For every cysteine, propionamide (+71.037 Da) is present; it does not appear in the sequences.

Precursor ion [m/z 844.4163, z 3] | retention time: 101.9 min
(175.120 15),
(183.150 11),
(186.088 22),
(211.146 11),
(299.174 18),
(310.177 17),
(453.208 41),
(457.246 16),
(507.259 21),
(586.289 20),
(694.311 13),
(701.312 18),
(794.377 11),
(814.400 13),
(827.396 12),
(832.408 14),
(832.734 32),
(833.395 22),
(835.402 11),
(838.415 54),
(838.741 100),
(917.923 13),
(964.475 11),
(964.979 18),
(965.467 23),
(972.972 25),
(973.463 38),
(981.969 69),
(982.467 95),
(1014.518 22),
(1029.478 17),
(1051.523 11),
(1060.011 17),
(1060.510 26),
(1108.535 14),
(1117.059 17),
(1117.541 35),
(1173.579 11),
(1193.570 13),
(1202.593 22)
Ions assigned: int. PI-CO at 183.150, b2 at 186.088, int. PI at 211.146, b3 at 299.174, y2 at 310.177, b5-NH3 at 453.208, y3 at 457.246, y4 at 586.289, y5 at 701.312, y6 at 814.400, precursor-H2O^3 at 838.415, precursor-NH3^3 at 838.741, y16-H2O^2 at 972.972, y16-NH3^2 at 973.463, y16^2 at 981.969, y16^2 iso1 at 982.467, y8 at 1014.518, y18^2 at 1060.011, y18^2 iso1 at 1060.510, y19-NH3^2 at 1108.535, y20^2 at 1173.579, y21-NH3^2 at 1193.570
Plausible peptides:
  QGLNGVPILSEEELSLLDEFYK and a potassium ion in place of a proton (+37.956 Da), position not fixed by the fragments: 0.40
Observed mass: 2530.227 Da

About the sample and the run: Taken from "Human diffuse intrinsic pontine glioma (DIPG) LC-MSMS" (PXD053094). Organism: Homo sapiens. Whole-cell lysates of DIPG cells immunoprecipitated with anti-Flag affinity gel, eluates run on SDS-PAGE, Coomassie-stained bands excised, in-gel digested and analysed by LC-MS/MS on a Q Exactive HF; database search against human UniProt at 1% FDR. Sample conditions: material: anti-Flag immunoprecipitate from whole-cell lysate; extract: Flag affinity pull-down, SDS-PAGE gel bands. Enzyme used for proteolysis: trypsin. Measured on Q Exactive HF (HCD).